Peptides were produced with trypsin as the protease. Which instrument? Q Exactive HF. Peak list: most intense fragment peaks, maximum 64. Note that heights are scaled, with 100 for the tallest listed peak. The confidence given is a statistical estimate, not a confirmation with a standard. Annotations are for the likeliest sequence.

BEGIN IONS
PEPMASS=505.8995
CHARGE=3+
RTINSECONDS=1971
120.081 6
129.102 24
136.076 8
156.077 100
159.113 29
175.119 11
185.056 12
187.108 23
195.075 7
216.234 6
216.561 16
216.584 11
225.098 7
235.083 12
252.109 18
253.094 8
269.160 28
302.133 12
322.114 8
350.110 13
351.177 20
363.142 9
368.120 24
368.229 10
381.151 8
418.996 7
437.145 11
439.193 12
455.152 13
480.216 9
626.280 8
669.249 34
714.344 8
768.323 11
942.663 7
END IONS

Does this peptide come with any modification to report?
No, none.

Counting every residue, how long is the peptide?
Residues: 13.

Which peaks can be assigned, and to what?
- 156.08: y1+
- 669.25: b6+
- 159.11: internal SV-CO
- 269.16: y2+
- 368.12: b3+
- 187.11: internal SV
- 351.18: internal NHV
- 252.11: internal NH
- 455.15: b4+
- 350.11: b3-H2O+
- 302.13: internal SVD
- 439.19: internal DHSV
- 768.32: b7+
- 437.15: b4-H2O+
- 368.23: y3+
- 480.22: internal VENH
- 363.14: internal ENH-H2O
- 381.15: internal ENH
- 253.09: internal DH
- 225.10: internal HS

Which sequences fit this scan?
- DDHSVDVENHVIH (firm, 99%)

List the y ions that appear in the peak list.
y1, y2 and y3.

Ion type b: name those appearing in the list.
b3, b4, b6 and b7.